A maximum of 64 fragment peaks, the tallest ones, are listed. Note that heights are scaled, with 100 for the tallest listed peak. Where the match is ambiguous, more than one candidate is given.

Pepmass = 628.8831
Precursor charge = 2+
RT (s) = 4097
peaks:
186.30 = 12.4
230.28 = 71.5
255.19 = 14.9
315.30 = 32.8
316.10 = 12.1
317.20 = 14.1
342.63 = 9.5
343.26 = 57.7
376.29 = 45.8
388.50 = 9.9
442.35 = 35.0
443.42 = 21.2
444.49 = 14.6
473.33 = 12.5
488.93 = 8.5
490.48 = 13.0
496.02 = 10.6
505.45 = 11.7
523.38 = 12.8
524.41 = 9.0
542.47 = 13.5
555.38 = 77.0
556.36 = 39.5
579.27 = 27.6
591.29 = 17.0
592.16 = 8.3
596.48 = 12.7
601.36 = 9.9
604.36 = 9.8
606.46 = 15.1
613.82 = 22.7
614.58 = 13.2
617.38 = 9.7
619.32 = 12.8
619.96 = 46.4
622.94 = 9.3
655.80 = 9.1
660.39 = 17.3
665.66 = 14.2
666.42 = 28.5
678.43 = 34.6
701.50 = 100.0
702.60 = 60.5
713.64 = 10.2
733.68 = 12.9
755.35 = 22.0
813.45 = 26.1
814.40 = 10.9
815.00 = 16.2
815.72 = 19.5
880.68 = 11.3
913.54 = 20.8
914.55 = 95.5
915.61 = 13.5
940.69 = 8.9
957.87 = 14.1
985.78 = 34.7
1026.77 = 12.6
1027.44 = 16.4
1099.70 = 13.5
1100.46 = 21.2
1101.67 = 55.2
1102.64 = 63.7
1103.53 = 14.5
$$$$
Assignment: (+229.16)-ITFSPPLPR, 98%
Elemental formula: C57[13C]4H98N13[15N]O14
Monoisotopic mass: 1255.7491 Da
Explained intensity: 28%
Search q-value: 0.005
Measured neutral mass: 1255.752 Da
Fragment assignments:
y2-NH3: 255.19
a1: 315.30
b1: 343.26
y5: 579.27
b3: 591.29
b3 isotope: 592.16
p-H2O^2+: 619.96
b4-H2O: 660.39
y6: 666.42
b4: 678.43
y7: 813.45
y7 isotope: 814.40
y8: 914.55
y8 isotope: 915.61

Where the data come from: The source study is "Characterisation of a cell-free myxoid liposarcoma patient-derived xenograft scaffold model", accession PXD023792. organism=Homo sapiens. Experimental condition: material: decellularised tumour scaffold; clinical group: myxoid liposarcoma. enzyme=trypsin. Mass spectrometer: Orbitrap Fusion. Fragmentation method: CID. Fragment tolerance: 0.5 m/z.